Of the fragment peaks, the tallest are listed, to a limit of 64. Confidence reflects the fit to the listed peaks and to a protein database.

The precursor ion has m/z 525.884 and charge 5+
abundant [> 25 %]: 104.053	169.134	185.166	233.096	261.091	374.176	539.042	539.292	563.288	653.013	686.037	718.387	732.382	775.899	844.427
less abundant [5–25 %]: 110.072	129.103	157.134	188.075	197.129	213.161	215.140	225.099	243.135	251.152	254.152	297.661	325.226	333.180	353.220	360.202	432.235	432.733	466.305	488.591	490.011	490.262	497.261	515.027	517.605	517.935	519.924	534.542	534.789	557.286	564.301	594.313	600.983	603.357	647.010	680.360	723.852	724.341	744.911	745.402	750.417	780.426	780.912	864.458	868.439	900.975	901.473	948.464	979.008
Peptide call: MELVPVGVIHSPYRVPGEAPHQGR (confidence 99%)
Modifications: none; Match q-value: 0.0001; From protein: tRNA-Thr(GGU) m(6)t(6)A37 methyltransferase TsaA (SAMN02745219_00731, A0A1M6CQZ8); Protein positions: 1-24; Order not fixed by the main ion series: M1-E2, G7-V8, P12-V15, P16-E18, Q22-R24
Assignments: 360.202: y3, 497.261: y4, 594.313: y5, 297.661: y5²⁺, 333.180: y6²⁺, 948.464: y9, 732.382: y13²⁺, 488.591: y13³⁺, 775.899: y14²⁺, 517.605: y14³⁺, 844.427: y15²⁺, 563.288: y15³⁺, 900.975: y16²⁺, 600.983: y16³⁺, 979.008: y18²⁺, 653.013: y18³⁺, 686.037: y19³⁺, 718.387: y20³⁺, 261.091: b2, 374.176: b3, 233.096: a2, 169.134: internal-VP-CO, 185.166: internal-LV-CO, 197.129: internal-VP, 213.161: internal-LV, 215.140: internal-EL-CO, 225.099: internal-HS, 243.135: internal-EL, 251.152: internal-IH, 254.152: internal-PVG, 353.220: internal-VPVG, 466.305: internal-PVGVI, 104.053: imm M, 110.072: imm H, 517.935: y14³⁺ isotope, 901.473: y16²⁺ isotope

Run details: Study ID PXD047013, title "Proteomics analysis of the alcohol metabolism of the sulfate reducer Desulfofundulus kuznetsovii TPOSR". This one is from Desulfofundulus sp. TPOSR. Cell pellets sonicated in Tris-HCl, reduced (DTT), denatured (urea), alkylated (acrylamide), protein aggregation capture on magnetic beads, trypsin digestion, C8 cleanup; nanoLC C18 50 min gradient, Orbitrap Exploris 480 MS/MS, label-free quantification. Conditions of this sample: strain: TPOSR (DSM 110707); genome: GCF_011393055.1; material: cells; treatment: lactate (20 mM) as electron donor; time: mid-exponential phase. Protein digestion was performed with trypsin. Mass spectrometer: Orbitrap Exploris 480. Fragmentation method: HCD.